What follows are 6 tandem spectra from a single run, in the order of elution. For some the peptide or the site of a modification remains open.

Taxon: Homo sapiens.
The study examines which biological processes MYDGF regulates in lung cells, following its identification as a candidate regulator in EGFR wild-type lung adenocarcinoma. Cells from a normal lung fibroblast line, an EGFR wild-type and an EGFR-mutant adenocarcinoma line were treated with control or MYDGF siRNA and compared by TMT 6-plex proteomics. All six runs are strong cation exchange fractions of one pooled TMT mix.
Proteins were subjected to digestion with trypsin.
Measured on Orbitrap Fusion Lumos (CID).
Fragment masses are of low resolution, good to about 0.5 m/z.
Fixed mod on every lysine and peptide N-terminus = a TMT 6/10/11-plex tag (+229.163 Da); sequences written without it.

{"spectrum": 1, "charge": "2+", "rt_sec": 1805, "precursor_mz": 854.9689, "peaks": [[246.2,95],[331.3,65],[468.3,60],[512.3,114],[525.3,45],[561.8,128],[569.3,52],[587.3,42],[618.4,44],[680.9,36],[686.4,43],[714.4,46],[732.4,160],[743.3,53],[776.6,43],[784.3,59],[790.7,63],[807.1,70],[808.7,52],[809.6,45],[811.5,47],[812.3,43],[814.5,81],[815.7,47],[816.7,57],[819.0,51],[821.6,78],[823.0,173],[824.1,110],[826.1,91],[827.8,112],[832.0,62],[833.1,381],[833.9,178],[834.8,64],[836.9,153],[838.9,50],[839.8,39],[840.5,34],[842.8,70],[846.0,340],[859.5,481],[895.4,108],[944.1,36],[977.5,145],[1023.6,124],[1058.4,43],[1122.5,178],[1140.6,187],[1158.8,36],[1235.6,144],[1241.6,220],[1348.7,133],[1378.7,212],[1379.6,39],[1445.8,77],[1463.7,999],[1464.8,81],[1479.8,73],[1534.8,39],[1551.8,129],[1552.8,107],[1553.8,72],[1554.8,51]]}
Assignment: THTYYQVLIDAR
Match probability: 99%
Modified residues: only the fixed ones | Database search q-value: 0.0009 | Species: Homo sapiens | Precursor neutral mass: 1707.923 Da | Residues whose order the peaks leave open: none
Peaks accounted for:
246.2,y2
331.3,b1
468.3,b2
512.3,b6^2+
561.8,b7^2+ or y9-H2O^2+
587.3,y5
680.9,y11-H2O^2+
686.4,y6
714.4,b4-H2O
732.4,b4
814.5,y7
815.7,y7 isotope
846.0,p-H2O^2+
895.4,b5
977.5,y8
1023.6,b6
1122.5,b7
1140.6,y9
1235.6,b8
1241.6,y10
1348.7,b9
1378.7,y11
1379.6,y11 isotope
1445.8,b10-H2O
1463.7,b10
1464.8,b10 isotope
1534.8,b11

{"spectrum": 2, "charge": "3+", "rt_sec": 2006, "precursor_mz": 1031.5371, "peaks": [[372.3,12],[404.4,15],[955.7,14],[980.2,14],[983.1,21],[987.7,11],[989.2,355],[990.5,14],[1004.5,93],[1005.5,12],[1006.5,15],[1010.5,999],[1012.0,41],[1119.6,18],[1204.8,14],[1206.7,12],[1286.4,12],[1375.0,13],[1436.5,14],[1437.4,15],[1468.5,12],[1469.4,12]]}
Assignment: DLYANTVLSGGTTM[+15.9949]YPGIADRM[+15.9949]QK
Match probability: 60%
Precursor neutral mass: 3091.589 Da
Peaks accounted for:
1206.7,b9

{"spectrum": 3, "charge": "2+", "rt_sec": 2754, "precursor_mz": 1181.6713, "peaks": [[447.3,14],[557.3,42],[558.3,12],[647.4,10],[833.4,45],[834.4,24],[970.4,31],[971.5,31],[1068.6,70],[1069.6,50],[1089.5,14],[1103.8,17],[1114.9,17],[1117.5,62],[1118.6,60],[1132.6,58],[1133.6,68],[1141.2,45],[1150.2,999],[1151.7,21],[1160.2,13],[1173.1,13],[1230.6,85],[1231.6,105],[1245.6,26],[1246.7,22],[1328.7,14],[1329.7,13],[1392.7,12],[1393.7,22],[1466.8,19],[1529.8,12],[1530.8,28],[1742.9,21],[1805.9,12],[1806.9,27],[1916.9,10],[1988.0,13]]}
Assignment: VLDFEHFLPM[+15.9949]LQTVAK
Match probability: 90%
Modified residues: oxidation on M10 | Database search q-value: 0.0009 | Species: Homo sapiens | Precursor neutral mass: 2361.328 Da | Residues whose order the peaks leave open: V1-D3, F4-E5, P9-Q12, T13-V14, A15-K16
Peaks accounted for:
447.3,y2
557.3,b3
558.3,b3 isotope
647.4,y4
833.4,b5
834.4,b5 isotope
970.4,b6
1117.5,b7
1132.6,y8
1230.6,b8
1245.6,y9
1246.7,y9 isotope
1529.8,y11

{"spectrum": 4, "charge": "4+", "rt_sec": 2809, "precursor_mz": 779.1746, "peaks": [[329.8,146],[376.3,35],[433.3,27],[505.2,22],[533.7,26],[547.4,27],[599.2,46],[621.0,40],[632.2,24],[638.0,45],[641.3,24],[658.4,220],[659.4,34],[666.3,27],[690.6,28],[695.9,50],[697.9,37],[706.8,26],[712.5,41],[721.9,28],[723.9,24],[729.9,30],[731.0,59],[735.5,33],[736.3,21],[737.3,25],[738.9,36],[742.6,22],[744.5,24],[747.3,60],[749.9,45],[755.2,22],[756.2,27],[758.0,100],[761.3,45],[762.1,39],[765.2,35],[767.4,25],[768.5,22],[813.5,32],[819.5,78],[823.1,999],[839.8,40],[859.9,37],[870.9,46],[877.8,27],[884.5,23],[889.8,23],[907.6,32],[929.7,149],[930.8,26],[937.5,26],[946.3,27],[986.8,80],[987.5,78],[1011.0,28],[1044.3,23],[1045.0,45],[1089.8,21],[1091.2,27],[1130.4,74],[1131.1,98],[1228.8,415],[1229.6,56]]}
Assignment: IDM[+15.9949]NLTDLLGELQRDPWPVTQGK
Match probability: 90%
Modified residues: oxidation on M3 | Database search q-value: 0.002 | Species: Homo sapiens | Precursor neutral mass: 3112.669 Da | Residues whose order the peaks leave open: I1-T6, D7-R14, D15-Q21
Peaks accounted for:
376.3,y1
433.3,y2
929.7,b14^2+
1091.2,y17^2+

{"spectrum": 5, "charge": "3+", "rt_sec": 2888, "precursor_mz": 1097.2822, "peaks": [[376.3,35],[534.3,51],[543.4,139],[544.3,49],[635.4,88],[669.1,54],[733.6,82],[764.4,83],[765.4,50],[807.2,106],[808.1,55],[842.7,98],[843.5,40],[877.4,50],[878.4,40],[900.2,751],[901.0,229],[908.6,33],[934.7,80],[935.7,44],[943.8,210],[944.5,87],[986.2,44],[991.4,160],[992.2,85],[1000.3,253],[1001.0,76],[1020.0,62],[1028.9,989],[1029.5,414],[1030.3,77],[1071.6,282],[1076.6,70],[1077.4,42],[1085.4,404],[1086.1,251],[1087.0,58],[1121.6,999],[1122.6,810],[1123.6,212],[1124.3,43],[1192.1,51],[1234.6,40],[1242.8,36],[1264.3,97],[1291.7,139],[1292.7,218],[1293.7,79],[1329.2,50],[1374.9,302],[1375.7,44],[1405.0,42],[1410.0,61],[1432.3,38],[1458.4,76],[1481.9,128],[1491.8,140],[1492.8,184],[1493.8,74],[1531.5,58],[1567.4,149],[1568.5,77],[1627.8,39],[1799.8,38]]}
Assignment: VVDYTTAKEFADSLGIPFLETSAK
Match probability: 99%
Modified residues: only the fixed ones | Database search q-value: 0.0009 | Species: Homo sapiens | Precursor neutral mass: 3288.825 Da | Residues whose order the peaks leave open: V1-D3, A7-E9, P17-F18, S22-A23
Peaks accounted for:
376.3,y1
534.3,y3
543.4,b3
544.3,b3 isotope
635.4,y4
733.6,b9^2+
764.4,y5
765.4,y5 isotope
807.2,b10^2+
842.7,b11^2+
877.4,y6
900.2,b12^2+
908.6,b6
934.7,b13-H2O^2+
943.8,b13^2+
991.4,b14-H2O^2+ or b14-NH3^2+
1000.3,b14^2+
1028.9,b15^2+
1085.4,b16^2+
1121.6,y8
1122.6,y8 isotope
1234.6,y9
1291.7,y10
1292.7,y20^2+
1491.8,y12

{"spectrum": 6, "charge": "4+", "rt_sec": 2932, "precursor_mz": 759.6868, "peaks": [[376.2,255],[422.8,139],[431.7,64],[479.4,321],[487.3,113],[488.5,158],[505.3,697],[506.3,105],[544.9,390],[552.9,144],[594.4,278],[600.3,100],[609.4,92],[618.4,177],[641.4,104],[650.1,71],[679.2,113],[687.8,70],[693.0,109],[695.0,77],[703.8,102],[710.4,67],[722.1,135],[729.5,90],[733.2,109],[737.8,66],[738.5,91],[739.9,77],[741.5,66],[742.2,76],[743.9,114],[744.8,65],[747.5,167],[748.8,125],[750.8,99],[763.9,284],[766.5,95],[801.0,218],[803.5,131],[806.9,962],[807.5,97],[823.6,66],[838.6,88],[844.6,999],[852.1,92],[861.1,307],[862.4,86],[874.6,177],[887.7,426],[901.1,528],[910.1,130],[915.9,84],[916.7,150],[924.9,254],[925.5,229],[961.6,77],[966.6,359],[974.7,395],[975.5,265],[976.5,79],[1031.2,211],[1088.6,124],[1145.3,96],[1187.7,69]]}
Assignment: DLGM[+15.9949]VTILVQDTDTALKELEK
Match probability: 99%
Modified residues: oxidation on M4 | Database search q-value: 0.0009 | Species: Homo sapiens | Precursor neutral mass: 3034.718 Da | Residues whose order the peaks leave open: D1-T6, D13-T14
Peaks accounted for:
376.2,y1
431.7,b6^2+
487.3,a3 or y2-H2O
505.3,y2
506.3,y2 isotope
544.9,b8^2+
552.9,y5^2+
600.3,y3-H2O
609.4,y6^2+
618.4,y3
687.8,y14^3+
747.5,y4
766.5,b12^2+
803.5,y10^2+
852.1,y11-H2O^2+
861.1,y11^2+
862.4,b6
874.6,b14^2+
901.1,b15-H2O^2+
910.1,b15^2+
924.9,y12^2+
966.6,b16^2+
974.7,y13^2+
1031.2,y14^2+
1088.6,b8
1145.3,b17^2+